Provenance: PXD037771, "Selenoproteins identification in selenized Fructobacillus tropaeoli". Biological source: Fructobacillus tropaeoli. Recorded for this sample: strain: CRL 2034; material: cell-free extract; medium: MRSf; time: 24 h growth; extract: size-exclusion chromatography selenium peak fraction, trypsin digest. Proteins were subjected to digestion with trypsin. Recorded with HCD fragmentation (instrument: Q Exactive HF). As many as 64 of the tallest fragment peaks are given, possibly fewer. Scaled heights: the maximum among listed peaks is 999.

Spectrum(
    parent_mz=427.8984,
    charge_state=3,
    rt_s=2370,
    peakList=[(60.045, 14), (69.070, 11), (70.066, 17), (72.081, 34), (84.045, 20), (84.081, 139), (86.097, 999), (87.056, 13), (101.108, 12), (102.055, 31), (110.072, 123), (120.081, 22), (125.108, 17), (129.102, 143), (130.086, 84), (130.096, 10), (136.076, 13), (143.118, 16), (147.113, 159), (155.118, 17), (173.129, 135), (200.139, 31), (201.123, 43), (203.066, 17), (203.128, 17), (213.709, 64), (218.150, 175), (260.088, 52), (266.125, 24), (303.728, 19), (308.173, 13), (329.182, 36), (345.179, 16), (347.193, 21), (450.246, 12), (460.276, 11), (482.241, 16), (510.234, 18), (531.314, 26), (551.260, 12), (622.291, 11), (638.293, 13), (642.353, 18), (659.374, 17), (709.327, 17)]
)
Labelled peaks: {"86.097": "imm(L/I)", "218.150": "y2", "147.113": "y1", "129.102": "y1-H2O", "84.081": "imm(K-NH3)", "173.129": "a2", "110.072": "imm(H)", "130.086": "y1-NH3", "260.088": "int(SDG)", "201.123": "b2", "329.182": "y3-H2O", "200.139": "y2-H2O", "102.055": "imm(E)", "531.314": "y5", "266.125": "int(HQ)", "347.193": "y3", "84.045": "imm(E-H2O)", "203.066": "int(SD)", "659.374": "y6", "60.045": "imm(S)", "308.173": "int(GLH)", "101.108": "imm(K)", "450.246": "int(LHQA)", "460.276": "y4"}
Plausible peptides:
  LSDGLHQAIEAK: confident
Calculated monoisotopic mass: 1280.6725 Da
Error: +0.7 ppm
Backbone bonds with an ion: 7 of 11
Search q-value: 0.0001
From protein: Protein translocase subunit SecA (secA, A0ABM9MYS3)
Organism: Fructobacillus tropaeoli
Observed mass: 1280.673 Da
Residues the ladder does not order: L1-S2, D3-H6